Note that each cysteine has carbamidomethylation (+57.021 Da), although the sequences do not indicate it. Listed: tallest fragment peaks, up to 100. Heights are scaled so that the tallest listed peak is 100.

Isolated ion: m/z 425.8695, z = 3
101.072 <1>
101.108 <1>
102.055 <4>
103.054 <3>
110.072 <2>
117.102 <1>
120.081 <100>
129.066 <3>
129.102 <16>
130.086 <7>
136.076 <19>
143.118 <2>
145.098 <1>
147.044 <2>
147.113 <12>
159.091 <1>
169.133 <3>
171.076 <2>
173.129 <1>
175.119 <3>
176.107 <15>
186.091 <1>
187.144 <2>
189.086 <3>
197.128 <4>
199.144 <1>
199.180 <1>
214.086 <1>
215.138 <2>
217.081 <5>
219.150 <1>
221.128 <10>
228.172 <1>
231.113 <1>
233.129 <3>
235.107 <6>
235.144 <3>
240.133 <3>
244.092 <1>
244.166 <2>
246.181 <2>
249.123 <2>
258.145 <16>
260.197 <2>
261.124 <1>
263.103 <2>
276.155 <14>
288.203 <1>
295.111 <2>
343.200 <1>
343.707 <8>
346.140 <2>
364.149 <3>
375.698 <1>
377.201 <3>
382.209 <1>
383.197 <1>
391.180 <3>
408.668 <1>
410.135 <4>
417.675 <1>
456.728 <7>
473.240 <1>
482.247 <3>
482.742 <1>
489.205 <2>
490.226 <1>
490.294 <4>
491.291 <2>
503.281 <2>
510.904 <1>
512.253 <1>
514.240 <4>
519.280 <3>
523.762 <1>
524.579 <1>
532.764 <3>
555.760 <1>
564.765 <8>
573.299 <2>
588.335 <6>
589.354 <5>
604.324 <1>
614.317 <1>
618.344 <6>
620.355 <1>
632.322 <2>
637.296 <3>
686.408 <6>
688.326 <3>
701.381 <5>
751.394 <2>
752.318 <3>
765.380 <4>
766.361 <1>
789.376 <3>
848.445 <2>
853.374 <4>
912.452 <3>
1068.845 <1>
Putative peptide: FTDFM[+15.9949]VKDEK
Posterior probability: 99%
Modified residues: oxidation on M5 | Monoisotopic mass: 1274.5853 Da | Mass error: +1.1 ppm | Protein match: glycine--tRNA ligase (AXG93_2852s1130, A0A176WKK4) | Residues: 158-167 | Species: Marchantia polymorpha | Order taken from the database: none
Identified fragments: 101.108 Imm-K, 102.055 Imm-E, 120.081 Imm-F, 129.102 y1-H2O, 130.086 y1-NH3, 147.113 y1, 189.086 int(TD-CO), 217.081 int(TD), 221.128 a2, 228.172 int(VK), 231.113 b2-H2O, 235.107 int(DF-CO), 249.123 b2, 258.145 y2-H2O, 263.103 int(DF), 276.155 y2, 295.111 int(FM[+15.9949]), 343.200 int(VKD), 346.140 b3-H2O, 364.149 b3, 383.197 y6++, 391.180 y3, 410.135 int(DFM[+15.9949]), 456.728 y7++, 514.240 y8++, 519.280 y4, 532.764 y9-CH4SO++, 555.760 y9-H2O++, 564.765 y9++, 618.344 y5, 701.381 y6-CH4SO, 765.380 y6, 848.445 y7-CH4SO, 912.452 y7

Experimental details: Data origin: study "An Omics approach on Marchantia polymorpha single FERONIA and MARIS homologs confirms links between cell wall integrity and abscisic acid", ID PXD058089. The sample was obtained from Marchantia polymorpha. Sample details: run type: fraction series; material: thallus with rhizoids; pooled conditions: Tak-1, Tak-2, Mpfer-1, Mpmri-1; extract: strong cation exchange fractionation; fraction: SCX fraction 7. The protein sample was treated with trypsin for digestion. The mass spectrometer used was Q Exactive Plus, with HCD as the fragmentation method.